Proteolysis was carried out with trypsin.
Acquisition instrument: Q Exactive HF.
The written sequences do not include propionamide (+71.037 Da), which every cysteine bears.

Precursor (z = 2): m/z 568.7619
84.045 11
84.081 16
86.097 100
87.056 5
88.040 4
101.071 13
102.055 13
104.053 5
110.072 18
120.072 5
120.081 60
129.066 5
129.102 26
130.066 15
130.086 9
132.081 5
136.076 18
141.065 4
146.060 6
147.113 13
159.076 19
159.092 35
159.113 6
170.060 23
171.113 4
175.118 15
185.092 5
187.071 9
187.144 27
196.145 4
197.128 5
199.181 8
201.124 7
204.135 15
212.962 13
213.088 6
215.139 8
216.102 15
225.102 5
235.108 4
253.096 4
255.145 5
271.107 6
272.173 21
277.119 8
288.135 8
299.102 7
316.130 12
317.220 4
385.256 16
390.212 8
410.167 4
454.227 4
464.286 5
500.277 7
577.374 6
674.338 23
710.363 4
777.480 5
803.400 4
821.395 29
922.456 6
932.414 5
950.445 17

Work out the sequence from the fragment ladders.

At charge 2+, a precursor m/z of 568.7619 gives a neutral mass of 1135.509 Da.

y series | from C-terminus | start H2O + H+ (19.018):
y1 175.118: +156.100 = R
y2 272.173: +97.055 = P
y3 385.256: +113.083 = L/I
y4 500.277: +115.021 = D
y5 674.338: +174.061 = C(+71.04)
y6 821.395: +147.057 = F
y7 950.445: +129.050 = E
MH+ exceeds the last y ion by 186.07, corresponding to W

The spectrum is assigned to WEFCDIPR, calculated mass 1135.512 Da. The mass differences alone cannot distinguish L from I.

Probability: 99%
Fragment matches: [(175.12, "y1+"), (272.17, "y2+"), (385.26, "y3+"), (500.28, "y4+"), (674.34, "y5+"), (821.40, "y6+"), (950.45, "y7+"), (316.13, "b2+"), (255.15, "y2-NH3+"), (803.40, "y6-H2O+"), (932.41, "y7-H2O+"), (288.14, "a2+"), (277.12, "internal-EF"), (84.05, "immonium E-H2O"), (86.10, "immonium L/I"), (88.04, "immonium D"), (102.06, "immonium E"), (120.08, "immonium F"), (159.09, "immonium W")]